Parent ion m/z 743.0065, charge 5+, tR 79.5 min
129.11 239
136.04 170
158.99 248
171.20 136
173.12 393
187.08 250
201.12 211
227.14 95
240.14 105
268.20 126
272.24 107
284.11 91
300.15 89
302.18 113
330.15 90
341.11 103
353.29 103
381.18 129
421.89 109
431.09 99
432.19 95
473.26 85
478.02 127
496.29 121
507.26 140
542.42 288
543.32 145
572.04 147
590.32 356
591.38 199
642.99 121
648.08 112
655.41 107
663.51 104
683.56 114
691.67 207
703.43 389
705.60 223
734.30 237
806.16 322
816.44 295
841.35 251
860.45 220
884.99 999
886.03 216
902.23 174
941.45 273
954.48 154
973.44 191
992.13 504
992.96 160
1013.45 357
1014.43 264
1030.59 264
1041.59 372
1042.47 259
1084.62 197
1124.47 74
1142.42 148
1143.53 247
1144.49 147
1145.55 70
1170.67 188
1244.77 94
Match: SLFK[Trimethyl]LQTLGLTQGTVVTISAEGEDEQKAVEHLVK - 0.35
Measured neutral mass: 3709.996 Da
Peak identities: 129.11 y1-H2O; 173.12 a2; 201.12 b2; 330.15 b3-H2O; 341.11 y3-H2O; 496.29 y4; 806.16 y14++; 841.35 y15++; 860.45 b7; 884.99 y16++; 941.45 y17++; 973.44 b8; 992.13 y18++; 1013.45 b9-NH3; 1014.43 b9-NH3 isotope; 1030.59 b9; 1041.59 y19++; 1143.53 b10; 1144.49 b10 isotope; 1244.77 b11

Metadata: Digestion: trypsin. The peptide ions were fragmented by HCD; the mass spectrometer was Orbitrap Fusion. MS2 resolution: low (0.5 m/z tolerance).